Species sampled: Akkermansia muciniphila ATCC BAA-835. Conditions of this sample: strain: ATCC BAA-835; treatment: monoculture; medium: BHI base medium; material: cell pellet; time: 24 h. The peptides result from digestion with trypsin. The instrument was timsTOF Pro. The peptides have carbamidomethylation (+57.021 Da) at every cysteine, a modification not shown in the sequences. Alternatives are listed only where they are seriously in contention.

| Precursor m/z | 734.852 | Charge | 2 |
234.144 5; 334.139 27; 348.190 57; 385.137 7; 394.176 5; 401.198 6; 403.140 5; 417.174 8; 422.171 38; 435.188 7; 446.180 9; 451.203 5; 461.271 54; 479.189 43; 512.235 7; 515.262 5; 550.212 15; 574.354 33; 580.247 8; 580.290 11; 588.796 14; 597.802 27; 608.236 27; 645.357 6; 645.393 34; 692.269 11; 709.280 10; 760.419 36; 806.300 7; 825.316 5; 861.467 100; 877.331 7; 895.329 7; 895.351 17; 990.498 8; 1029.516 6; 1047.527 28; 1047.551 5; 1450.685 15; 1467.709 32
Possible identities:
* (-17.03)-QYFGETDAIINSK (0.99)
Modified residues: cyclisation to pyroglutamate on the N-terminus
Chemical formula: C66H97N15O23
Theoretical neutral mass: 1467.6882 Da
Matched intensity: 79%
Cleavages seen: 10 of 12
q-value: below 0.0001
Taxon: Akkermansia muciniphila
Residues the ladder does not order: Q1-Y2, S12-K13
Labelled peaks: y2 (234.144) | y3 (348.190) | y4 (461.271) | y5 (574.354) | y6 (645.393) | y7 (760.419) | y8 (861.467) | y9 (990.498) | y10 (1047.527) | y11++ (597.802) | b3 (422.171) | b4 (479.189) | b5 (608.236) | b6 (709.280) | b8 (895.351) | y10-H2O (1029.516) | y10-H2O++ (515.262) | y11-H2O++ (588.796) | b7-H2O (806.300) | b8-H2O (877.331) | a3 (394.176) | internal-FGE (334.139) | internal-FGET (435.188)